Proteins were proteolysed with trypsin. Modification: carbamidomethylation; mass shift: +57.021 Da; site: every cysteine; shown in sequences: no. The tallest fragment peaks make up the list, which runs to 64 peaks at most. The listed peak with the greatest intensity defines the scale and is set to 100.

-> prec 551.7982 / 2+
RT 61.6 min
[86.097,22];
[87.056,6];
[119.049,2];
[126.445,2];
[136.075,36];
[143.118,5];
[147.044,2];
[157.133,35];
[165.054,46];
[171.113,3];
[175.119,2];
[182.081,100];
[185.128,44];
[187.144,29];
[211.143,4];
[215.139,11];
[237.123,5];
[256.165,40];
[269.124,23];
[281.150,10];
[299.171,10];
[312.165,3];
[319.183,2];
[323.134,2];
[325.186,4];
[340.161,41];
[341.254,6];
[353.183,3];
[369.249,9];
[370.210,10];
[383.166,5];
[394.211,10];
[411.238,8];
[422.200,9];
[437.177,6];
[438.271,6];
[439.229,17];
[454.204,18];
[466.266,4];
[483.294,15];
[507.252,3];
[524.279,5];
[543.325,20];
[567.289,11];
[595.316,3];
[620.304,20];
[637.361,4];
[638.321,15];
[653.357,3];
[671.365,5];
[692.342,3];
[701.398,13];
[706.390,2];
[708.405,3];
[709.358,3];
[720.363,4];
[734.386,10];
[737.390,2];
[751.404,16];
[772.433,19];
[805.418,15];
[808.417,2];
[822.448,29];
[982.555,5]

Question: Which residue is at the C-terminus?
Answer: Tyrosine, Y.

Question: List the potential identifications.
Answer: ALALNPGNAVY (99%)

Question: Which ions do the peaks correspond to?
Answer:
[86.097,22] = imm L/I;
[87.056,6] = imm N;
[119.049,2] = unknown;
[126.445,2] = unknown;
[136.075,36] = imm Y;
[143.118,5] = int. AV-CO;
[147.044,2] = unknown;
[157.133,35] = a2;
[165.054,46] = unknown;
[171.113,3] = int. AV;
[175.119,2] = unknown;
[182.081,100] = y1;
[185.128,44] = b2;
[187.144,29] = unknown;
[211.143,4] = unknown;
[215.139,11] = unknown;
[237.123,5] = unknown;
[256.165,40] = b3;
[269.124,23] = int. NPG;
[281.150,10] = y2;
[299.171,10] = int. ALN;
[312.165,3] = unknown;
[319.183,2] = unknown;
[323.134,2] = unknown;
[325.186,4] = int. LNP;
[340.161,41] = int. PGNA;
[341.254,6] = a4;
[353.183,3] = unknown;
[369.249,9] = b4;
[370.210,10] = unknown;
[383.166,5] = int. NPGN;
[394.211,10] = unknown;
[411.238,8] = unknown;
[422.200,9] = unknown;
[437.177,6] = unknown;
[438.271,6] = unknown;
[439.229,17] = int. PGNAV;
[454.204,18] = unknown;
[466.266,4] = b5-NH3;
[483.294,15] = b5;
[507.252,3] = unknown;
[524.279,5] = unknown;
[543.325,20] = unknown;
[567.289,11] = unknown;
[595.316,3] = unknown;
[620.304,20] = y6;
[637.361,4] = b7;
[638.321,15] = unknown;
[653.357,3] = unknown;
[671.365,5] = unknown;
[692.342,3] = unknown;
[701.398,13] = unknown;
[706.390,2] = unknown;
[708.405,3] = unknown;
[709.358,3] = unknown;
[720.363,4] = unknown;
[734.386,10] = b8-NH3;
[737.390,2] = unknown;
[751.404,16] = b8;
[772.433,19] = unknown;
[805.418,15] = b9-NH3;
[808.417,2] = unknown;
[822.448,29] = b9;
[982.555,5] = unknown

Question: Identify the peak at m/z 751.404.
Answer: Peak at m/z 751.404, assigned b8: the first 8 residues (ALALNPGN), charge 1+.

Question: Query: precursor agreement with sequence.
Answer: The m/z should be 551.7982 in theory, so the error is 0.0 ppm.

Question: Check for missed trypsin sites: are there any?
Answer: There are none.